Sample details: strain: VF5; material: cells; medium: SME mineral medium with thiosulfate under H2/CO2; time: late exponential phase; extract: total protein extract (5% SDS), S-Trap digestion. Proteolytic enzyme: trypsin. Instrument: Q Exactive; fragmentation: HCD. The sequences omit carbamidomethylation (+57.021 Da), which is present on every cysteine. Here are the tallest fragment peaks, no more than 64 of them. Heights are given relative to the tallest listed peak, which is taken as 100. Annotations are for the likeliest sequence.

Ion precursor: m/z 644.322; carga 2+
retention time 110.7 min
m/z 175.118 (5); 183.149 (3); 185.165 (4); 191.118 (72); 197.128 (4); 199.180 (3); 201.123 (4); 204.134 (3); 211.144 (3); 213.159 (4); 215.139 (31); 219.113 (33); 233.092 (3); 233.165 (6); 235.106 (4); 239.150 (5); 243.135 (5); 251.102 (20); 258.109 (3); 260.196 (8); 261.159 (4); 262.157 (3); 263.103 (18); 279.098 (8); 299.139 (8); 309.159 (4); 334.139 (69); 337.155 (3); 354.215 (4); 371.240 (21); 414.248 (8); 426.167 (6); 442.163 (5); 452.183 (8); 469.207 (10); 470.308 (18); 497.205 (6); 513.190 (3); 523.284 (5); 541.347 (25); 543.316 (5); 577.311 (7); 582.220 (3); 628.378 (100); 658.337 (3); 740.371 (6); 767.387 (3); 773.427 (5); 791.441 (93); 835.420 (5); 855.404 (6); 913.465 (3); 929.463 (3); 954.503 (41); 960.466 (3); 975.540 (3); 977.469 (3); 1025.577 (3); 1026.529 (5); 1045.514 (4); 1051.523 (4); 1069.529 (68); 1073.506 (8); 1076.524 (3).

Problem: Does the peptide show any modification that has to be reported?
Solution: Modifications to report: none.

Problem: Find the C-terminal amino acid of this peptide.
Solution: Residue: valine (V).

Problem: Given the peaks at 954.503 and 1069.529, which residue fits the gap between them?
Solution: Delta = 115.026; match: aspartate (D) (residue mass 115.027).

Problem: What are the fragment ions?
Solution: a2+ at 191.118, y2-H2O+ at 197.128, y2+ at 215.139, b2+ at 219.113, int(YS-H2O) at 233.092, int(FD-CO) at 235.106, int(YS) at 251.102, int(FD) at 263.103, int(DY) at 279.098, b3+ at 334.139, y3-NH3+ at 354.215, y3+ at 371.240, int(SAVR) at 414.248, int(FDY) at 426.167, int(DYY) at 442.163, a4+ at 469.207, y4+ at 470.308, b4+ at 497.205, y5+ at 541.347, y6+ at 628.378, y7-H2O+ at 773.427, y7+ at 791.441, y8+ at 954.503, a9+ at 1045.514, y9-H2O+ at 1051.523, y9+ at 1069.529, b9+ at 1073.506

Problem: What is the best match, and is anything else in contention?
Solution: AFDYYSAVRPV
Confidence: secure

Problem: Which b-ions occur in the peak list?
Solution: b2, b3, b4 and b9.

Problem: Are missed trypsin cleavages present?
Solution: Zero.